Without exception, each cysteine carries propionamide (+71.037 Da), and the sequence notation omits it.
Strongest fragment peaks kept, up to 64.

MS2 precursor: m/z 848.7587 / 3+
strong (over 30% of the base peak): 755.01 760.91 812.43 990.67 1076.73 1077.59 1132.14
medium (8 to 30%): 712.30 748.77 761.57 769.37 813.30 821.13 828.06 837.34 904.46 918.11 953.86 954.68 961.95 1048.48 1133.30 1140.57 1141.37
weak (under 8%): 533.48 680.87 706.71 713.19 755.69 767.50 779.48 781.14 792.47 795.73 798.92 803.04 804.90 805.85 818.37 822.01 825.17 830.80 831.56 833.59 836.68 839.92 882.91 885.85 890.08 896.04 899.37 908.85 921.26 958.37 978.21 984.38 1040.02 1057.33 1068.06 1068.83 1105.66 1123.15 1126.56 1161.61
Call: TYQGDGDLASIGTAEIIHAAARGEK
Chance of being right: 90%
Modifications: none
Calculated monoisotopic mass: 2543.2616 Da
Bonds covered: 6 of 24
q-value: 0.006
Protein: 2-oxoglutarate oxidoreductase (CPZ25_019425, A0A4V1GMI4)
Protein positions: 90-114
Cleavage: one end was not made by the enzyme
Residues whose order the peaks leave open: T1-Y2, G4-D5, D7-A9, I11-K25
Fragment ions: 1076.73 = y22^2+, 760.91 = y23^3+, 812.43 = y16^2+, 990.67 = y20^2+, 1140.57 = y23^2+, 712.30 = y14^2+ or y22-H2O^3+, 961.95 = y19^2+, 1048.48 = y21^2+ or y10-NH3, 904.46 = y18^2+ or b9-NH3, 769.37 = y15^2+, 921.26 = b9

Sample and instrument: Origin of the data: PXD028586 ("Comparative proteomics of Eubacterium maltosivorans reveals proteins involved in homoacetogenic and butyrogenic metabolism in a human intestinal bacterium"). Sample from Eubacterium maltosivorans. Recorded for this sample: material: cells; time: late exponential phase. Proteolytic enzyme: trypsin. Spectra were recorded on LTQ Orbitrap using CID fragmentation. The fragment scans are low resolution (about ±0.5 m/z).